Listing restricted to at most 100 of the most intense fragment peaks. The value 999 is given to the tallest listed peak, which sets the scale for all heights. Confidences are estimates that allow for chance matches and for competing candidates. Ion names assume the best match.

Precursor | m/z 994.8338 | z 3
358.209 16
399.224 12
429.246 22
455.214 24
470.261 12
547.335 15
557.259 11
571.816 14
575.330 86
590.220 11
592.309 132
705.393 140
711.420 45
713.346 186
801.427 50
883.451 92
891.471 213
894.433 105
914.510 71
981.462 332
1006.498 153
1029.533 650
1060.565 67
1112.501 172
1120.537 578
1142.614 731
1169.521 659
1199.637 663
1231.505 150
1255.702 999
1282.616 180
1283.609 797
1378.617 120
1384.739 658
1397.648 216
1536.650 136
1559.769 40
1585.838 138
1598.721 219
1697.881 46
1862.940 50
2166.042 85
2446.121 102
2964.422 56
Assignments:
* 358.209 = y(3)+ +NPK
* 429.246 = y(4)+ +A
* 592.309 = y(5)+ +Y
* 705.393 = y(6)+ +L
* 891.471 = y(7)+ +W
* 1006.498 = y(8)+ +D
* 1120.537 = y(9)+ +N
* 1283.609 = y(10)+ +Y
* 1397.648 = y(11)+ +N
* 1598.721 = y(13)+ +SN
* 575.330 = b(5)+
* 801.427 = b(7)+ +PE
* 914.510 = b(8)+ +L
* 1029.533 = b(9)+ +D
* 1142.614 = b(10)+ +L
* 571.816 = b(10)++
* 1255.702 = b(11)+ +I
* 1384.739 = b(12)+ +E
* 1585.838 = b(14)+ +SN
* 1862.940 = b(16)+ +NY
* 547.335 = a(5)+
* 455.214 = internal PELD
Assignment: RGTLFPELDLIESNNYNDWLYANPK (confidence 99%)
Calculated mass: 2981.4559 Da | Matched intensity: 65% | From protein: Spore coat associated protein JA (CotJA) (CD630_05960, Q189D6) | Organism: Clostridioides difficile | Precursor neutral mass: 2981.480 Da | Order taken from the database: R1-F5, P6-E7, S13-N14, N23-K25

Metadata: Sample origin: Clostridioides difficile 630. Sample details: strain: 630; method: 15N metabolic labelling; ZIC-HILIC fractionation; nanoLC FT-ICR MS/MS. Cleaved with trypsin.